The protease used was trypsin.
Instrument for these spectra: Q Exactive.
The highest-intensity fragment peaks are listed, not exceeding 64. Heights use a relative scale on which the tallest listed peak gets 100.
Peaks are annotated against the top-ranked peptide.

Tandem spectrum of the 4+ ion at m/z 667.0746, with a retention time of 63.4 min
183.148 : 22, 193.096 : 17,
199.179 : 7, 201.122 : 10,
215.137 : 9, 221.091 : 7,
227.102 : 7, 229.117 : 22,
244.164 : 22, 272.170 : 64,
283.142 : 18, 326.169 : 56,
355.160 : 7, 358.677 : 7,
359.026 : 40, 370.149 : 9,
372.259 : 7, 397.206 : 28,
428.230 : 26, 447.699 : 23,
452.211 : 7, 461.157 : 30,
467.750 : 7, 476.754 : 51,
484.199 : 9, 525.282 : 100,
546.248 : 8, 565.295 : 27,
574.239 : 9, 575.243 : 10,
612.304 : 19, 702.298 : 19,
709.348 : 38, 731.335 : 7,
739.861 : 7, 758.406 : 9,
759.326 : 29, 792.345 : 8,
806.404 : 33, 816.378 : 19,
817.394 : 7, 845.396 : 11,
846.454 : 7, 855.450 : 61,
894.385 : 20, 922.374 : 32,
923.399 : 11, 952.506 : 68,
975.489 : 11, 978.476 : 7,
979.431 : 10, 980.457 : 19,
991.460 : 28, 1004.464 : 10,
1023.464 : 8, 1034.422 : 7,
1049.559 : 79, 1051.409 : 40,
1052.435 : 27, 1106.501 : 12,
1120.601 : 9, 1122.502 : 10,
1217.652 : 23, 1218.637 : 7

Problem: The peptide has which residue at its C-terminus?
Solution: Lysine, K.

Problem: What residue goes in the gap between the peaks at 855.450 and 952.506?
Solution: gap=97.056; residue=proline (P); residue mass=97.053

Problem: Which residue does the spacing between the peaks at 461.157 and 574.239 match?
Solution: Taking the difference yields 113.082, in agreement with leucine or isoleucine (L/I), residue mass 113.084.

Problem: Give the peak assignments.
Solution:
  244.164 y2+
  372.259 y3+
  758.406 y6+
  855.450 y7+
  428.230 y7++
  952.506 y8+
  476.754 y8++
  1049.559 y9+
  525.282 y9++
  1120.601 y10+
  1217.652 y11+
  461.157 b3+
  574.239 b4+
  1052.435 b8+
  575.243 b9++
  467.750 y8-H2O++
  1034.422 b8-H2O+
  546.248 a4+
  326.169 int PLD
  355.160 int PQE
  397.206 int PLDA
  452.211 int PPQE
  484.199 int PQEE
  565.295 int PLDAPA
  709.348 int PPQEEK

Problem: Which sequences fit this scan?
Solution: YC(cam)HLEGYEPLDAPAPPPQEEKPK (90%)

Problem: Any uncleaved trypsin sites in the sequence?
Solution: No site was missed.

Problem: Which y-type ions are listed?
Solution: y2, y3, y6, y7, y8, y9, y10 and y11.

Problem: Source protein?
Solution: Uncharacterized protein (MEDL_12583, A0A8S3QXK3), residues 314 to 336.

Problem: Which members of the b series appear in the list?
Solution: b3, b4, b8 and b9.